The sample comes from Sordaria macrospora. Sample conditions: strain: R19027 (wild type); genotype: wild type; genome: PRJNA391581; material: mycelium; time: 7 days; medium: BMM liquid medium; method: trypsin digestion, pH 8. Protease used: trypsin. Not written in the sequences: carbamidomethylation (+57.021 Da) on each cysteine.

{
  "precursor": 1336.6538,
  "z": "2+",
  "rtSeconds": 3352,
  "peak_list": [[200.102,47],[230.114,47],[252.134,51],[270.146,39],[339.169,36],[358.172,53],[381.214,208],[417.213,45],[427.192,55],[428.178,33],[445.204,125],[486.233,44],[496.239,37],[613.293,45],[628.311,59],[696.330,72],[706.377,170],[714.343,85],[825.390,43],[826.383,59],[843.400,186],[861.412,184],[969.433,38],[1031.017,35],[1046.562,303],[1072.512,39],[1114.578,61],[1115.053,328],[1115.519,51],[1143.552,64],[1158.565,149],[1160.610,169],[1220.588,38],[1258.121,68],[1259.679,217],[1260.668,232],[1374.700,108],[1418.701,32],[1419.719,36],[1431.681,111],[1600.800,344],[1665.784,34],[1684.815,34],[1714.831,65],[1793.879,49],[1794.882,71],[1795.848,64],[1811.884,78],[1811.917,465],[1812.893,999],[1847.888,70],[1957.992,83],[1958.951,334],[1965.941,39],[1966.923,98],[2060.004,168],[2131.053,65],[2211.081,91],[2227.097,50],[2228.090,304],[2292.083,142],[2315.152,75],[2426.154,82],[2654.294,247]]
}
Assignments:
381.214 y3 +AYK
496.239 y4 +D
706.377 y6 +PL
1046.562 y9 +PSR
1160.610 y10 +N
1259.679 y11 +V
1374.700 y12 +D
1600.800 y14 +PE
1714.831 y15 +N
1811.884 y16 +P
1958.951 y17 +F
2060.004 y18 +T
2131.053 y19 +A
2228.090 y20 +P
2315.152 y21 +S
230.114 b3 +SAA
358.172 b4 +Q
445.204 b5 +S
613.293 b7 +PA
714.343 b8 +T
861.412 b9 +F
1072.512 b11 +PN
1966.923 b19
2292.083 b22 +PLD
1793.879 y16-H2O
1794.882 y16-NH3
2211.081 y20-NH3
2426.154 y22-NH3
427.192 b5-H2O
428.178 b5-NH3
696.330 b8-H2O
843.400 b9-H2O
200.102 AQ internal
252.134 PAT-H2O internal
270.146 PAT internal
417.213 PATF internal
628.311 PATFPN internal
Proposed peptides:
* SAAQSPATFPNPEDVNPSRPLDAYK (confidence 0.99)
Monoisotopic mass: 2671.2878 Da | Bond coverage: 16 of 24 | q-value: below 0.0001 | Protein: Linoleate diol synthase (SMACR_09193, A0A8S9A3N1) | Residues: 1028-1052 | Organism: Sordaria macrospora